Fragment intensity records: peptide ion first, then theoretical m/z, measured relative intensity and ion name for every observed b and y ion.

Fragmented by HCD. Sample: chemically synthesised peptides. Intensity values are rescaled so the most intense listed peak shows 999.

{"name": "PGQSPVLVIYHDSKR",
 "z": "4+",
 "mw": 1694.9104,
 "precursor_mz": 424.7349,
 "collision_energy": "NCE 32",
 "masses": [155.081,169.096,175.119,195.627,283.140,303.214,321.670,339.854,370.172,390.246,403.201,459.743,467.225,505.273,509.277,565.819,566.293,615.354,642.332,663.880,679.377,805.395,918.479,1017.548],
 "heights": [45,10,222,31,231,30,656,9,999,252,750,739,403,463,589,496,517,32,629,9,74,773,340,29],
 "annotation": ["b2","y4³⁺","y1","y3²⁺","b3","y2","y5²⁺","y8³⁺","b4","y3","y6²⁺","y7²⁺","b5","y4","y8²⁺","y9²⁺","b6","y10²⁺","y5","y11²⁺","b7","y6","y7","y8"]}

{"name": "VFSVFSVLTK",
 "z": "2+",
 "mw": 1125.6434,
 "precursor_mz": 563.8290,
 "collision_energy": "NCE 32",
 "masses": [147.113,247.144,248.160,334.176,361.245,460.313,547.345,694.413,793.482,880.514,1027.582],
 "heights": [83,409,102,169,164,44,158,473,150,999,155],
 "annotation": ["y1","b2","y2","b3","y3","y4","y5","y6","y7","y8","y9"]}

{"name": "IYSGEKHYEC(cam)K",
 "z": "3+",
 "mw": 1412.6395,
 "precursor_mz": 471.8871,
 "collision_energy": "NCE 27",
 "masses": [147.113,277.155,300.128,307.143,364.187,368.658,432.705,436.186,497.227,525.737,550.251,554.259,569.253,599.249,634.274,650.785,678.346,736.308,864.403,993.446,1050.467,1137.499],
 "heights": [17,65,2,84,6,19,29,16,12,80,1,7,999,49,3,679,4,63,15,4,10,4],
 "annotation": ["y1","b2","y4²⁺","y2","b3","y5²⁺","y6²⁺","y3","y7²⁺","y8²⁺","b5","b9²⁺","y9²⁺","y4","b10²⁺","y10²⁺","b6","y5","y6","y7","y8","y9"]}

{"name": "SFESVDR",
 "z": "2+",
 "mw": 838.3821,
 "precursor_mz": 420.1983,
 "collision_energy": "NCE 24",
 "masses": [175.119,235.108,290.146,376.682,389.214,476.246,605.289,752.357],
 "heights": [73,332,53,48,50,446,999,48],
 "annotation": ["y1","b2","y2","y6²⁺","y3","y4","y5","y6"]}

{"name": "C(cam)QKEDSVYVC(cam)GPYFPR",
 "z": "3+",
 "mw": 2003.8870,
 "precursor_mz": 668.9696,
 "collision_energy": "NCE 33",
 "masses": [175.119,272.172,289.096,340.182,368.692,374.650,417.191,419.240,424.184,448.708,498.242,505.716,546.234,555.250,582.303,661.261,679.356,736.378,748.293,847.361,896.408,995.477,1010.425,1109.493,1158.540],
 "heights": [65,234,86,251,37,21,32,133,64,102,17,77,36,22,128,54,427,824,74,324,999,266,173,50,96],
 "annotation": ["y1","y2","b2","y5²⁺","y6²⁺","b6²⁺","b3","y3","b7²⁺","y7²⁺","y8²⁺","b8²⁺","b4","b9²⁺","y4","b5","y5","y6","b6","b7","y7","y8","b8","b9","y9"]}

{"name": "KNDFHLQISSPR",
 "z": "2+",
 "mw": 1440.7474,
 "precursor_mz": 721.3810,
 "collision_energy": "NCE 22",
 "masses": [175.119,243.145,272.172,358.172,359.204,446.236,505.241,542.799,559.320,600.312,642.299,657.333,687.378,755.383,800.462,937.521,996.526,1084.590,1170.590,1199.617,1313.660],
 "heights": [35,66,88,180,98,160,80,65,210,85,177,999,292,168,222,249,116,276,73,122,44],
 "annotation": ["y1","b2","y2","b3","y3","y4","b4","y9²⁺","y5","y10²⁺","b5","y11²⁺","y6","b6","y7","y8","b8","y9","b10","y10","y11"]}

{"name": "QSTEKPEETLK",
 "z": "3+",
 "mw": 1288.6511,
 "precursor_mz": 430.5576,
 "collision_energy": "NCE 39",
 "masses": [147.113,216.098,260.197,358.695,361.245,422.742,490.287,619.330,716.383,844.477],
 "heights": [668,19,216,224,259,82,233,180,999,82],
 "annotation": ["y1","b2","y2","y6²⁺","y3","y7²⁺","y4","y5","y6","y7"]}

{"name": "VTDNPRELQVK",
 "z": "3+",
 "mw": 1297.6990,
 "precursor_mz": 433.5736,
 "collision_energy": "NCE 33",
 "masses": [147.113,201.123,246.181,374.240,435.264,487.324,492.285,549.799,600.323,616.366,869.520,925.474,983.563,1053.532,1098.590],
 "heights": [545,94,335,38,188,48,419,435,999,23,173,43,53,150,26],
 "annotation": ["y1","b2","y2","y3","y7²⁺","y4","y8²⁺","y9²⁺","y10²⁺","y5","y7","b8","y8","b9","y9"]}

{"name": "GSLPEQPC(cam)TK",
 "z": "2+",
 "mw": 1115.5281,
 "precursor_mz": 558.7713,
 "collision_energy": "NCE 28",
 "masses": [145.061,147.113,248.160,258.145,317.155,381.676,408.191,430.203,484.240,486.745,505.244,530.261,612.299,633.302,762.345,859.398,869.382,970.430,972.482],
 "heights": [7,9,7,20,1,1,7,999,2,115,147,1,5,50,48,465,1,1,6],
 "annotation": ["b2","y1","y2","b3","y5²⁺","y6²⁺","y3","y7²⁺","b5","y8²⁺","y4","y9²⁺","b6","y5","y6","y7","b8","b9","y8"]}

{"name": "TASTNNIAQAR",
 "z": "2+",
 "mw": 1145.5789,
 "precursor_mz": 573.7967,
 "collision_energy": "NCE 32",
 "masses": [173.092,175.119,246.156,260.124,336.693,374.215,393.714,444.238,445.252,475.215,487.754,558.336,589.258,672.379,702.342,786.422,887.469,974.501,1045.538],
 "heights": [435,113,158,84,8,206,21,26,999,16,17,320,28,361,20,438,298,653,25],
 "annotation": ["b2","y1","y2","b3","y6²⁺","y3","y7²⁺","y8²⁺","y4","b5","y9²⁺","y5","b6","y6","b7","y7","y8","y9","y10"]}

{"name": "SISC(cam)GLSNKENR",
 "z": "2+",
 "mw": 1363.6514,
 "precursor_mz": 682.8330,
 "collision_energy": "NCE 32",
 "masses": [175.119,201.123,288.155,289.162,374.191,418.204,430.733,448.186,459.244,505.208,539.259,546.299,582.775,618.292,639.317,660.342,747.374,860.458,917.480,1076.504,1077.511,1164.543,1190.547],
 "heights": [54,328,91,244,21,93,17,9,92,40,310,81,999,12,71,154,517,135,517,41,256,675,14],
 "annotation": ["y1","b2","b3","y2","y6²⁺","y3","y7²⁺","b4","y8²⁺","b5","y9²⁺","y4","y10²⁺","b6","y11²⁺","y5","y6","y7","y8","b10","y9","y10","b11"]}

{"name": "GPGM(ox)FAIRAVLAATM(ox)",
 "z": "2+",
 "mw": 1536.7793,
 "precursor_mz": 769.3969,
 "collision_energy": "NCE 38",
 "masses": [155.081,166.053,212.103,267.101,338.138,359.138,409.175,423.718,459.237,506.207,508.771,522.259,565.313,577.244,846.429,848.466,917.466,961.550,1016.535,1032.587,1129.619,1200.656,1271.693],
 "heights": [117,999,125,697,87,67,29,39,115,13,64,27,29,18,21,28,50,24,74,45,47,65,46],
 "annotation": ["b2","y1","b3","y2","y3","b4","y4","b8²⁺","b9²⁺","b5","b10²⁺","y5","b11²⁺","b6","b8","y8","b9","y9","b10","y10","b11","b12","b13"]}